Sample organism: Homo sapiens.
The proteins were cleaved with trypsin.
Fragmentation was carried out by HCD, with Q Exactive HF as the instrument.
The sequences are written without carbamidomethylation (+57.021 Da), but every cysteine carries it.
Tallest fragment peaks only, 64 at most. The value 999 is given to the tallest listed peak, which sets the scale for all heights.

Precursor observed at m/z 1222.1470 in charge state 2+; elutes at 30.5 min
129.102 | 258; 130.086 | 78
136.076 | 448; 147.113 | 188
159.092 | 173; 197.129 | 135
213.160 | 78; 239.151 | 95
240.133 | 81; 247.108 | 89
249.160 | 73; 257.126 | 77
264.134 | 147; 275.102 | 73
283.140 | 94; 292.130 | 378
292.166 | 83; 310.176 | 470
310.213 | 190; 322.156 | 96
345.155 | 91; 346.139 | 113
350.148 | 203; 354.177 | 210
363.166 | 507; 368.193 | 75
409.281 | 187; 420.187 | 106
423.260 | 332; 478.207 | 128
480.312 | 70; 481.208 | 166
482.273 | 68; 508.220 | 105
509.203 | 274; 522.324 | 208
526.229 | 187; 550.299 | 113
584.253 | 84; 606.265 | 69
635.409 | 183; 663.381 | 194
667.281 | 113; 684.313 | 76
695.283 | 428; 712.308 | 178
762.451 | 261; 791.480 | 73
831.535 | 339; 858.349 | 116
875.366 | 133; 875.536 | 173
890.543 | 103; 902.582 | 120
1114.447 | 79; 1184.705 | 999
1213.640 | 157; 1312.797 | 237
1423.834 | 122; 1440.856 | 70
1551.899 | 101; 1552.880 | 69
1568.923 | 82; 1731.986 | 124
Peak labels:
147.113  y1
310.176  y2
423.260  y3
522.324  y4
635.409  y5
831.535  y7
1184.705  y11
1312.797  y12
1440.856  y13
1568.923  y14
1731.986  y15
292.130  b2
363.166  b3
526.229  b4
712.308  b5
875.366  b6
129.102  y1-H2O
130.086  y1-NH3
292.166  y2-H2O
1423.834  y13-NH3
1551.899  y14-NH3
275.102  b2-NH3
345.155  b3-H2O
346.139  b3-NH3
508.220  b4-H2O
509.203  b4-NH3
695.283  b5-NH3
858.349  b6-NH3
264.134  a2
684.313  a5
1213.640  parent-NH3^2
197.129  int(PV)
213.160  int(VL)
257.126  int(QQ)
283.140  int(PGQ)
310.213  int(PVL)
322.156  int(YW-CO)
350.148  int(YW)
354.177  int(PGQA)
409.281  int(PVLV)
420.187  int(YQQ)
478.207  int(WYQ)
482.273  int(QQKP)
550.299  int(PGQAPV)
584.253  int(YAYW)
606.265  int(WYQQ)
136.076  imm(Y)
159.092  imm(W)
Peptide matches:
  QYAYWYQQKPGQAPVLVIYK (confidence 99%)
Modifications: none | Theoretical neutral mass: 2442.2736 Da | Precursor mass error: +2.4 ppm | Share of listed intensity explained: 84% | Backbone bonds with an ion: 14 of 19 | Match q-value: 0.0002 | Protein's organism: Homo sapiens | Neutral mass: 2442.279 Da | Order not shown by the fragments: Q1-Y2, P10-A13, P14-V15